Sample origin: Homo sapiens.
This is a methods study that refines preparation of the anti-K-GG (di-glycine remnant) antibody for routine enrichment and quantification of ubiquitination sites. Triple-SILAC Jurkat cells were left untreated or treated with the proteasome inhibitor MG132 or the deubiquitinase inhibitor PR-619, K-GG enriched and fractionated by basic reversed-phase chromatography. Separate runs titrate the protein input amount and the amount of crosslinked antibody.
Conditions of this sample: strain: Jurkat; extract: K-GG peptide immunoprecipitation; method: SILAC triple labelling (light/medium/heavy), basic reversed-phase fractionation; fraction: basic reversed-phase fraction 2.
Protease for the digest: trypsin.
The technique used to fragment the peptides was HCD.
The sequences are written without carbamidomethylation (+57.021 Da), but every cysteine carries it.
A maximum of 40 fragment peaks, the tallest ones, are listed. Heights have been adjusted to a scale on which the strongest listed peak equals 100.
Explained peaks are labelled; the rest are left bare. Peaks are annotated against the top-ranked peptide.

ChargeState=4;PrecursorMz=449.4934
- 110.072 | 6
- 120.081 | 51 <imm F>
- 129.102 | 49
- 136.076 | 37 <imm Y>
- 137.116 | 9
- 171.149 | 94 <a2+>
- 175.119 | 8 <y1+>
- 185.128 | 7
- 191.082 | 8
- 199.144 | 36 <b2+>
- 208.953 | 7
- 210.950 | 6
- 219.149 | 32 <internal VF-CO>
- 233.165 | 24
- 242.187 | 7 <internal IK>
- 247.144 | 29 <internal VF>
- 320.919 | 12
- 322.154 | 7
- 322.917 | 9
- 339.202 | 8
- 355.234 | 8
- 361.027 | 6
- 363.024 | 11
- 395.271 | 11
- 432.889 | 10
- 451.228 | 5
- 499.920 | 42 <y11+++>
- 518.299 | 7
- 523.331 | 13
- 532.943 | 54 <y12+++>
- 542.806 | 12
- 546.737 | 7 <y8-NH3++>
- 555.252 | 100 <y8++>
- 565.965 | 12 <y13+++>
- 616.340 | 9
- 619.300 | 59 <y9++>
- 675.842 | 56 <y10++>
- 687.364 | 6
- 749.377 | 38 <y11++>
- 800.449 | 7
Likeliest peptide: VVVFIKPTCPYCRR
Posterior probability: 99%
Modified residues: only the fixed ones | Molecular formula: C81H131N23O19S2 | Protein: Glutaredoxin-1 (GLRX, P35754) | Location: 15-28 | Neutral mass: 1793.944 Da | Residues the ladder does not order: P7-R13